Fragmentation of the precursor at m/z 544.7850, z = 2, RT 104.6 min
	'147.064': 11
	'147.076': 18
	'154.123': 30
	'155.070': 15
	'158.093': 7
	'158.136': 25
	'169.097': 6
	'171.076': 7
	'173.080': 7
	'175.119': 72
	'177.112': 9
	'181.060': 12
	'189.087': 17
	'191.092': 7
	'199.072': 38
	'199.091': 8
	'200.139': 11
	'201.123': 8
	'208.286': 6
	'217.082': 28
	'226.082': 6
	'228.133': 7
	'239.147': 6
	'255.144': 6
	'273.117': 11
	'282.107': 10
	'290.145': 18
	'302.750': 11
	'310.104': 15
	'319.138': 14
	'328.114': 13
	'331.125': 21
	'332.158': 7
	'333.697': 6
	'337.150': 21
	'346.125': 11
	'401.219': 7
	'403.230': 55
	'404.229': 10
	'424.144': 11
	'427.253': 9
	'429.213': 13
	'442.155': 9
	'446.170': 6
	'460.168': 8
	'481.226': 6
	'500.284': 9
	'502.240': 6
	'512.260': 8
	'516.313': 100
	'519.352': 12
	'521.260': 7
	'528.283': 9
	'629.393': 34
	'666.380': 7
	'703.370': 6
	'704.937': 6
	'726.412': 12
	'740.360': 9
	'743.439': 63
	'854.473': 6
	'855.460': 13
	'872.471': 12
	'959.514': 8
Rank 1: (+42.01)-SSENILLDR (confident, 99%)
Modifications: acetylation on the N-terminus; Chemical formula: C45H77N13O18; Monoisotopic mass: 1087.5510 Da; Mass error: +4.1 ppm; Intensity explained: 58%; Bond coverage: 8 of 8; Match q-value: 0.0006; Precursor neutral mass: 1087.555 Da; Order not fixed by the main ion series: none
Explained peaks:
175.12,y1 +R
290.15,y2 +D
403.23,y3 +L
516.31,y4 +L
629.39,y5 +I
743.44,y6 +N
872.47,y7 +E
959.51,y8 +S
217.08,b2 +(+42.01)-SS
346.13,b3 +E
460.17,b4 +N
158.09,y1-NH3
273.12,y2-NH3
726.41,y6-NH3
854.47,y7-H2O
855.46,y7-NH3
199.07,b2-H2O
328.11,b3-H2O
442.16,b4-H2O
189.09,a2
200.14,int NI-CO
228.13,int NI
331.13,int SEN

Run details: The sample originates from Chlamydomonas reinhardtii. The study maps in vivo protease substrates of the two metacaspases (type I and type II) of the green alga Chlamydomonas reinhardtii under standard conditions and salt stress. Wild type and each metacaspase mutant were differentially labelled at protein N-termini, mixed 1:1, and N-terminal peptides enriched, giving four mixed samples (two mutants by two conditions). The protein sample was treated with trypsin for digestion. Instrument: Q Exactive HF, HCD.